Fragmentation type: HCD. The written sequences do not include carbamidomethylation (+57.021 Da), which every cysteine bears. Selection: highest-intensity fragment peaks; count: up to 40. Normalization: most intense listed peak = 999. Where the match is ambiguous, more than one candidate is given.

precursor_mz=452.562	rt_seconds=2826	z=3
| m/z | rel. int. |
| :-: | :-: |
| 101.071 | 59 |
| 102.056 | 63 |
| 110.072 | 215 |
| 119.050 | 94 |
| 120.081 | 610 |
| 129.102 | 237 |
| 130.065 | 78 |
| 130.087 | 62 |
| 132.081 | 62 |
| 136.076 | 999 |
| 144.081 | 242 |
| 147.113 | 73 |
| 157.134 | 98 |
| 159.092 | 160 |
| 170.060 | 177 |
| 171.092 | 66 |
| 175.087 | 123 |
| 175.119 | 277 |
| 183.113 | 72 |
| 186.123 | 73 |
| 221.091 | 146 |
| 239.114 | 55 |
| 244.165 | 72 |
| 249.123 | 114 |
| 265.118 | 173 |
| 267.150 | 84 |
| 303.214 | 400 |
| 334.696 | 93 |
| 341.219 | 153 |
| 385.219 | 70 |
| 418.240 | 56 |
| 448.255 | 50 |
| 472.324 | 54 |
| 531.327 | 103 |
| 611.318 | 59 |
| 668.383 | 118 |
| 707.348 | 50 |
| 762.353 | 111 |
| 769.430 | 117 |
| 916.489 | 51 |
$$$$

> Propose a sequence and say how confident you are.
YEFFTHLDKR (99%)

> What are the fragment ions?
imm. Y (136.076), imm. F (120.081), y2 (303.214), y1 (175.119), imm. H (110.072), a2 (265.118), y5 (668.383), y6 (769.430), internal-FT (249.123), y4 (531.327), y5^2+ (334.696), y6^2+ (385.219), imm. E (102.056), y3 (418.240), internal-TH (239.114)

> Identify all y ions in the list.
y1, y2, y3, y4, y5 and y6.

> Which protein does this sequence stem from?
Phenylalanine-4-hydroxylase (PAH, P00439), residues 77 to 86.

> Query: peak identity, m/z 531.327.
m/z: 531.327 | Ion: y4 | Description: the last 4 residues (LDKR), charge 1+

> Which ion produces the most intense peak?
That peak, m/z 136.076, is imm. Y: the immonium ion of tyrosine.